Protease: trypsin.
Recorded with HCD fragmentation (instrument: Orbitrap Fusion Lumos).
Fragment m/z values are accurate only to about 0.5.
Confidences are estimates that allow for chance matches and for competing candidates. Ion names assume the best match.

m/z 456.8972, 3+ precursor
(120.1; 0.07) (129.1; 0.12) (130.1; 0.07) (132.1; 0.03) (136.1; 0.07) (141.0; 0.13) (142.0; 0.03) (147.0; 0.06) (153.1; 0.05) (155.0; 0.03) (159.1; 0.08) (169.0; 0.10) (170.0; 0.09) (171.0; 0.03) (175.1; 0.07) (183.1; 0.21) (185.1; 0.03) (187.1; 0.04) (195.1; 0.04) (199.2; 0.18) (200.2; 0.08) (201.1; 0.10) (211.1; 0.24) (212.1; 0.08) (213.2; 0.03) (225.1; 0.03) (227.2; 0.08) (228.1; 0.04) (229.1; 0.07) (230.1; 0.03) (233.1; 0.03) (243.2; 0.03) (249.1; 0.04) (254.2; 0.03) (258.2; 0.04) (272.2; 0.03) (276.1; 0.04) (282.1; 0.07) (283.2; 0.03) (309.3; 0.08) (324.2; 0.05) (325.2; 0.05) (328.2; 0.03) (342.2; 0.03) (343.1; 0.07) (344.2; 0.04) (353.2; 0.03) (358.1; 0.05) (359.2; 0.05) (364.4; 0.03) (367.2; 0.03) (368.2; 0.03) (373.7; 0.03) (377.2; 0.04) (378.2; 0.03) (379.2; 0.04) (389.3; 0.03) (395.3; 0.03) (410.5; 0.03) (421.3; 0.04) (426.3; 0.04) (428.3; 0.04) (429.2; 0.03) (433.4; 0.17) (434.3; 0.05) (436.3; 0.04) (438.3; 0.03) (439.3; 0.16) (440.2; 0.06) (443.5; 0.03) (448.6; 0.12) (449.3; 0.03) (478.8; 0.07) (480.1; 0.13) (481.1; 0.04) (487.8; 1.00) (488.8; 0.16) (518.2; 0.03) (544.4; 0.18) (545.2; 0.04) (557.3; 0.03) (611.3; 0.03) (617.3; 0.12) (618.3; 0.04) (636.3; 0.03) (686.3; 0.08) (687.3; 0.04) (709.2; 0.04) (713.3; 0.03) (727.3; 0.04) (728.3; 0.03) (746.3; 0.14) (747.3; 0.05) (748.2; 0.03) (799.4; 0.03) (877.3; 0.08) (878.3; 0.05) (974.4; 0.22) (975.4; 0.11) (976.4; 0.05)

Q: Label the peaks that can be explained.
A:
487.8 → y8++
974.4 → y8
544.4 → y9++
433.4 → y11+++
439.3 → y7++
746.3 → y6
141.0 → a2
480.1 → y4
617.3 → y5
975.4 → y8 13C
169.0 → b2
877.3 → y7
282.1 → b3
175.1 → y1
747.3 → y6 13C
878.3 → y7 13C
618.3 → y5 13C
276.1 → y2
481.1 → y4 13C
395.3 → b4
254.2 → a3

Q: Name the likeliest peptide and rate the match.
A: APLIPMEHCTTR [confident]

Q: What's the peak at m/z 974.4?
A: Ion y8 is the peak at m/z 974.4: the last 8 residues (PMEHCTTR), charge 1+.

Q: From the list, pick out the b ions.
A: b2, b3 and b4.